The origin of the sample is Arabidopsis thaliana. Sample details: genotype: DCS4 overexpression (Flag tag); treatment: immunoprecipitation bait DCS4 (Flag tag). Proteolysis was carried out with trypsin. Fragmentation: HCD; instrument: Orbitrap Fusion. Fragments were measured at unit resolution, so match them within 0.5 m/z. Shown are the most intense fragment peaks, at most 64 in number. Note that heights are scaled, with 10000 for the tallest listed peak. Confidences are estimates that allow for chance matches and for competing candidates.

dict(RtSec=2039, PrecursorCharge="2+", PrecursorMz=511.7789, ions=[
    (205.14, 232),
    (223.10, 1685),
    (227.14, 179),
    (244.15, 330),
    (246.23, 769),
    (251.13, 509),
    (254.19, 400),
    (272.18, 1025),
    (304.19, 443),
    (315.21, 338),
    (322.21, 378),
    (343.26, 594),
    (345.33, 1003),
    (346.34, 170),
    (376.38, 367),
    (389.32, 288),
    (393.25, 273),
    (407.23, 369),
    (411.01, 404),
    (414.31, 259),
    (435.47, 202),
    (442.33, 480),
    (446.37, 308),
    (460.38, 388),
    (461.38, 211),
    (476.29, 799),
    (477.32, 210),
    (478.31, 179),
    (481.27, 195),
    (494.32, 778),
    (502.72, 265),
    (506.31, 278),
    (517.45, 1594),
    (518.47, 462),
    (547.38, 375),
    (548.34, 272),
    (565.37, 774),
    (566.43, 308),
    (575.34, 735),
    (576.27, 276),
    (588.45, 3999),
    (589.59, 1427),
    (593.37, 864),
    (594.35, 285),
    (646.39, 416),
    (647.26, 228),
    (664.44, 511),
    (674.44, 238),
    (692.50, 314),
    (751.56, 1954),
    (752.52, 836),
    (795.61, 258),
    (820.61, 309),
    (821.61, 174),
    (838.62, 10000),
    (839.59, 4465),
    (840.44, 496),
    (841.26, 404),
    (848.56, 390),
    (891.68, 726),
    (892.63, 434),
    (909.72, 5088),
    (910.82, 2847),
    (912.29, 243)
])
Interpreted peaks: y8 (838.62), y9 (909.72), y8 13C (839.59), y6 (588.45), y9 13C (910.82), y7 (751.56), y5 (517.45), y6 13C (589.59), b3 (272.18), y3 (345.33), y7 13C (752.52), y2 (246.23), y5 13C (518.47), b3-H2O (254.19), y4 (460.38), y8-H2O (820.61), b5 (506.31), b4 (435.47)
Proposed sequence: IASYAGDVVK - 99%
Modifications: none | Elemental formula: C46H75N11O15 | Matched intensity: 66% | Precursor neutral mass: 1021.543 Da